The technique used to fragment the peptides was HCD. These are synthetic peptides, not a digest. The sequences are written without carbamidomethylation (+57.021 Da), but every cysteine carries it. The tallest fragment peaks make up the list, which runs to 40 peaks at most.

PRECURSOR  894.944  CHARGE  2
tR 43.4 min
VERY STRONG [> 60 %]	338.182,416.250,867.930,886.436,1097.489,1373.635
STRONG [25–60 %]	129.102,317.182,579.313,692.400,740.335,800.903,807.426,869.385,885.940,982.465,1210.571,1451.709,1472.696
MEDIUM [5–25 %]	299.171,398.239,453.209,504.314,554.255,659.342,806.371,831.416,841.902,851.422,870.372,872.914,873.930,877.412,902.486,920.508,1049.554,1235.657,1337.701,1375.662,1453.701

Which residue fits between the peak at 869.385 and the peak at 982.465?
The residue matching the gap of 113.080 is leucine or isoleucine (L/I), residue mass 113.084.

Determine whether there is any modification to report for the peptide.
Negative.

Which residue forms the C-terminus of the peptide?
It is arginine (R).

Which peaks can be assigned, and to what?
ion	m/z
y2	338.182
y10	1373.635
b4	416.250
precursor-NH3(2+)	886.436
y8	1097.489
precursor-H2O(2+)	885.940
y9	1210.571
y12(2+)	800.903
b12	1451.709
y7	982.465
y11	1472.696
b6	692.400
b5	579.313
y6	869.385
y5	740.335
b3	317.182
b7	807.426
y4	554.255
b9	1049.554
b8	920.508
b4-H2O	398.239
y3	453.209
y13(2+)	851.422
b3-H2O	299.171
int. KVYL	504.314

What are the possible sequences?
STKVYLDLEWTDYR, 99%